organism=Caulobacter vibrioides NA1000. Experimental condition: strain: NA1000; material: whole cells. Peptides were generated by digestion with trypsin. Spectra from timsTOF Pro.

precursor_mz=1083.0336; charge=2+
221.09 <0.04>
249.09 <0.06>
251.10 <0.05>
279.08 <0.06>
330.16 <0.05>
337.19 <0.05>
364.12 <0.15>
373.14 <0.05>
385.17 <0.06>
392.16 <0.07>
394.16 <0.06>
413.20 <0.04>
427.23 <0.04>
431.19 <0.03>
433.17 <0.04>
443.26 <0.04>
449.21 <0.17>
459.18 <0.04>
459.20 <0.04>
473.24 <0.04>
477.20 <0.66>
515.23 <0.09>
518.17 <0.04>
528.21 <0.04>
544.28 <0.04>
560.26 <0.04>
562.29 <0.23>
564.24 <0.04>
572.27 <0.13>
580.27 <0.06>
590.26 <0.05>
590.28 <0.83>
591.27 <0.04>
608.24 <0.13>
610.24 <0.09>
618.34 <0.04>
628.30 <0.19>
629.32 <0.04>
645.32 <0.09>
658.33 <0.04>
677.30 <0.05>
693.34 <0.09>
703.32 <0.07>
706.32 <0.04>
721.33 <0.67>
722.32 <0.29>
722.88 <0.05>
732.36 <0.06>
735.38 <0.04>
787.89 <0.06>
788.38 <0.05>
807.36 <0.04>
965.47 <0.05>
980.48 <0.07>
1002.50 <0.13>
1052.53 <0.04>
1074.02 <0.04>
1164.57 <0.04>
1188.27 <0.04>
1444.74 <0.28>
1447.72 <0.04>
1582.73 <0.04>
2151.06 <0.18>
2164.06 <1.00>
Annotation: 221.09 = a_2, 249.09 = b_2, 364.12 = b_3, 449.21 = a_4, 459.20 = b_4-H2O, 477.20 = b_4, 562.29 = a_5, 572.27 = b_5-H2O, 590.28 = b_5, 618.34 = y_6, 703.32 = b_6-H2O, 721.33 = b_6, 722.88 = y_14²⁺, 788.38 = y_15²⁺, 1002.50 = b_9, 1074.02 = parent-H2O²⁺, 1444.74 = y_14
Match: M(+15.99)TDILMPALSPTMEEGTLAK
Estimated confidence: strong, 90%
Modifications: oxidation on M1
Molecular formula: C92H157N21O32S3
Calculated mass: 2164.0466 Da
Precursor mass error: +2.8 ppm
Intensity explained: 48%
Protein: Pyruvate dehydrogenase E1 component subunit beta (CCNA_01800, A0A0H3C950)
Protein positions: 1-20
Taxon: Caulobacter vibrioides
Neutral mass: 2164.053 Da
Order not shown by the fragments: M1-T2, P7-L9, S10-E14, E15-K20